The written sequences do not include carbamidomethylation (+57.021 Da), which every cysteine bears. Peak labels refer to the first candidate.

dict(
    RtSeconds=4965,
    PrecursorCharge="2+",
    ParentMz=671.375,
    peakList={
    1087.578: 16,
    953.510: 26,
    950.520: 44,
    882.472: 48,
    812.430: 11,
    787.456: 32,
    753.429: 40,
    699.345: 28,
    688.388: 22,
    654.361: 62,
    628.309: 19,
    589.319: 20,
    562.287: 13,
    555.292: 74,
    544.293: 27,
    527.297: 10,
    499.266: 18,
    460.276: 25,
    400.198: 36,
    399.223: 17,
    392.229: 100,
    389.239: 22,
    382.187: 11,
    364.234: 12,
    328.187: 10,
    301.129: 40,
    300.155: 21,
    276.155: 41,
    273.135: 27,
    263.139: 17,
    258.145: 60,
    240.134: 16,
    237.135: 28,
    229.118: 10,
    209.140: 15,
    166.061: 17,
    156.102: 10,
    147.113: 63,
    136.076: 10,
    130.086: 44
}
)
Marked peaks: 147.113 -> y1 +K | 276.155 -> y2 +E | 389.239 -> y3 +L | 460.276 -> y4 +A | 589.319 -> y5 +E | 688.388 -> y6 +V | 787.456 -> y7 +V | 950.520 -> y8 +Y | 1087.578 -> y9 +H | 544.293 -> y9++ | 156.102 -> b1 +[Acetyl]-I | 392.229 -> b3 +VH | 555.292 -> b4 +Y | 654.361 -> b5 +V | 753.429 -> b6 +V | 882.472 -> b7 +E | 953.510 -> b8 +A | 130.086 -> y1-NH3 | 258.145 -> y2-H2O | 364.234 -> a3 | 527.297 -> a4 | 209.140 -> internal-VH-CO | 229.118 -> internal-VE | 237.135 -> internal-VH | 263.139 -> internal-YV | 273.135 -> internal-HY-CO | 300.155 -> internal-VEA | 301.129 -> internal-HY | 328.187 -> internal-VVE | 399.223 -> internal-VVEA | 400.198 -> internal-VHY | 499.266 -> internal-VHYV | 136.076 -> imm Y
Rank 1: [Acetyl]-IVHYVVEALEK
How sure: very high, 99%
Formula: C63H100N14O18; Intensity explained: 90%; Bond coverage: 10 of 10; Source protein: Titin (TTN, Q8WZ42); Position in protein: 27333-27343; Observed mass: 1340.735 Da; Order taken from the database: none

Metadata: The biological material was derived from Homo sapiens. Experimental condition: clinical group: histologically normal; time: fetal; material: heart; extract: SDS-PAGE gel protein fractionation; method: gel fractionation, LTQ Orbitrap Velos; fraction: 03. Enzyme: trypsin. Fragmentation = HCD.